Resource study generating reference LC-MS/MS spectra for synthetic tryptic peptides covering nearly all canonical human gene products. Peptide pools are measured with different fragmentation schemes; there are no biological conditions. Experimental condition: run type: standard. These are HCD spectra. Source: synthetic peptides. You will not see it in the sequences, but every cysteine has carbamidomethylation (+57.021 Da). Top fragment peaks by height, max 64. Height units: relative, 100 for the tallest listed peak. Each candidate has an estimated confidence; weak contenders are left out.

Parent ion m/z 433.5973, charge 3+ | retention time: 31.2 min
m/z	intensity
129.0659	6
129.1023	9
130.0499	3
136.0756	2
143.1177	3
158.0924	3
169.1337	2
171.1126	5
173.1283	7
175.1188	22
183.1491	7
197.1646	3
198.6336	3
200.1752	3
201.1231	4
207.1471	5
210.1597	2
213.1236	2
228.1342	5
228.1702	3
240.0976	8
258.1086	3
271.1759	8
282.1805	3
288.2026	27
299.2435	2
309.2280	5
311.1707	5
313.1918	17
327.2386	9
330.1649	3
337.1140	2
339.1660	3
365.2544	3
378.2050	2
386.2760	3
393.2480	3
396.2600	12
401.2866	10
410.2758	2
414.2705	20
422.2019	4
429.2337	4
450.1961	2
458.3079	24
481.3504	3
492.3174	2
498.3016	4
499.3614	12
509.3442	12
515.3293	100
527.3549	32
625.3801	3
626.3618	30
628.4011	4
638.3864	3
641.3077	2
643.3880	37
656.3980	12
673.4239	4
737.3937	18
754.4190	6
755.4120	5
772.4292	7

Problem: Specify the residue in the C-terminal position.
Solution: Arginine [R].

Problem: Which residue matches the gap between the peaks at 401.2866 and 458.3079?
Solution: The difference is 57.0213, which corresponds to glycine (G), residue mass 57.0215.

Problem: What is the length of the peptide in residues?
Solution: Residues: 12.

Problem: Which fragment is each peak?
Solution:
175.12,y1 +R
288.20,y2 +L
401.29,y3 +L
458.31,y4 +G
515.33,y5 +G
643.39,y6 +Q
772.43,y7 +E
228.17,b2 +KV
327.24,b3 +V
414.27,b4 +S
527.35,b5 +I
656.40,b6 +E
158.09,y1-NH3
271.18,y2-NH3
498.30,y5-NH3
626.36,y6-NH3
754.42,y7-H2O
378.21,y7-NH3(2+)
210.16,b2-H2O
309.23,b3-H2O
396.26,b4-H2O
198.63,b4-H2O(2+)
509.34,b5-H2O
638.39,b6-H2O
200.18,a2
299.24,a3
386.28,a4
499.36,a5
628.40,a6
143.12,GL-CO internal
171.11,GL internal
173.13,SI-CO internal
201.12,SI internal
228.13,GGL internal
240.10,EQ-H2O internal
258.11,EQ internal
330.16,SIE internal
429.23,VSIE internal

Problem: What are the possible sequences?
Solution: KVVSIEQGGLLR, probability 99%

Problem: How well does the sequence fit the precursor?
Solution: theoretical_mz=433.5979; error=-1.3 ppm.

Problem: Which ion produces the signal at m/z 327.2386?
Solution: m/z 327.2386 = b3; the first 3 residues (KVV), charge 1+.

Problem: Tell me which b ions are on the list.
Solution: b2, b3, b4, b5 and b6.

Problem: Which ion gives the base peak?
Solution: m/z 515.3293 is labelled y5, which refers to the last 5 residues (GGLLR), charge 1+.